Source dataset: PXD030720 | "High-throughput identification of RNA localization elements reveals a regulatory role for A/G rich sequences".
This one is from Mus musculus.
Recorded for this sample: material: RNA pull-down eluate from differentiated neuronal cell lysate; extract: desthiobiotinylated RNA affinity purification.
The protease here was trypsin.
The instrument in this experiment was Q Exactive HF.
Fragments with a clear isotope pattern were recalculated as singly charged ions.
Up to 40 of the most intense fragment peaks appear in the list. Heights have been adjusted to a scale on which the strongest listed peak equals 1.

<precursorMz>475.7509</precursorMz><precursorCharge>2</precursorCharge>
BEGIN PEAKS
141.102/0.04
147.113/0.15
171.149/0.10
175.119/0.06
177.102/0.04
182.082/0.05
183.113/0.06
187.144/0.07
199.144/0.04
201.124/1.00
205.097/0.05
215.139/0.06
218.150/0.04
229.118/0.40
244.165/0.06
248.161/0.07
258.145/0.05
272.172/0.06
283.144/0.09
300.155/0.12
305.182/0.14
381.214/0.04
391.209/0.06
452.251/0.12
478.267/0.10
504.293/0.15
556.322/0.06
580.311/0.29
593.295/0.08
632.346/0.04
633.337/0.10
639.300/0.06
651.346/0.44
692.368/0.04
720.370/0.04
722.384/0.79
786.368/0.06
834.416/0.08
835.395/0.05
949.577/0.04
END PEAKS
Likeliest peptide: DLAAGAFGTK
Posterior probability: 0.99
Modifications: none; Chemical formula: C42H67N11O14; Precursor mass error: +0.4 ppm; Cleavages seen: 7 of 9; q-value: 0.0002; Source protein: Helicase-like transcription factor (Hltf, Q6PCN7); Taxon: Mus musculus
Ions assigned:
* 147.113 = y1
* 177.102 = internal-FG-CO
* 201.124 = a2
* 205.097 = internal-FG
* 229.118 = b2
* 248.161 = y2
* 300.155 = b3
* 305.182 = y3
* 452.251 = y4
* 580.311 = y6
* 633.337 = y7-H2O
* 651.346 = y7
* 722.384 = y8